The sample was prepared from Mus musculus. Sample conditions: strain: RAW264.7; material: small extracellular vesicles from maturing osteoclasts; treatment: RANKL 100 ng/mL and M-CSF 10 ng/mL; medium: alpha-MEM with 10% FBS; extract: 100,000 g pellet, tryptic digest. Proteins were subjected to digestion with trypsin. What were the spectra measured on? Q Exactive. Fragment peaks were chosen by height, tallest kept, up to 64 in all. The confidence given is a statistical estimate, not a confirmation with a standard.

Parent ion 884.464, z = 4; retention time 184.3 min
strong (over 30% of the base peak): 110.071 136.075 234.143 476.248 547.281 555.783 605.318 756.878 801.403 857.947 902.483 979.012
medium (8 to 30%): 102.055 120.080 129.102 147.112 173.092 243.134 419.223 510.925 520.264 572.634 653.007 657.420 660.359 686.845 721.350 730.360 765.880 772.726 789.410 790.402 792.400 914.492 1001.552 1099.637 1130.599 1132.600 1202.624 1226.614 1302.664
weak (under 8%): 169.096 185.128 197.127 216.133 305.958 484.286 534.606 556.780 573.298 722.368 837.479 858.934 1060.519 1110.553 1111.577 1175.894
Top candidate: TTSHGRVGATAAVYSAAILEYLTAEVLELAGNASK
Confidence: 99%
Close rivals: none
Backbone bonds with an ion: 21 of 34; Measured neutral mass: 3533.827 Da; Residues the ladder does not order: S3-A11, Y21-A24, N32-A33
Fragment matches: 147.112 = y1, 234.143 = y2, 419.223 = y4, 476.248 = y5, 547.281 = y6, 660.359 = y7, 789.410 = y8, 902.483 = y9, 1001.552 = y10, 1130.599 = y11, 1111.577 = y33 3+, 520.264 = b11 2+, 1110.553 = b12, 555.783 = b12 2+, 605.318 = b13 2+, 686.845 = b14 2+, 730.360 = b15 2+, 765.880 = b16 2+, 510.925 = b16 3+, 801.403 = b17 2+, 534.606 = b17 3+, 857.947 = b18 2+, 914.492 = b19 2+, 979.012 = b20 2+, 653.007 = b20 3+, 129.102 = y1-H2O, 216.133 = y2-H2O, 722.368 = b7-NH3, 721.350 = b15-H2O 2+, 756.878 = b16-H2O 2+, 792.400 = b17-H2O 2+, 173.092 = internal-AT, 185.128 = internal-AI, 243.134 = internal-LE, 102.055 = Imm-E, 110.071 = Imm-H, 136.075 = Imm-Y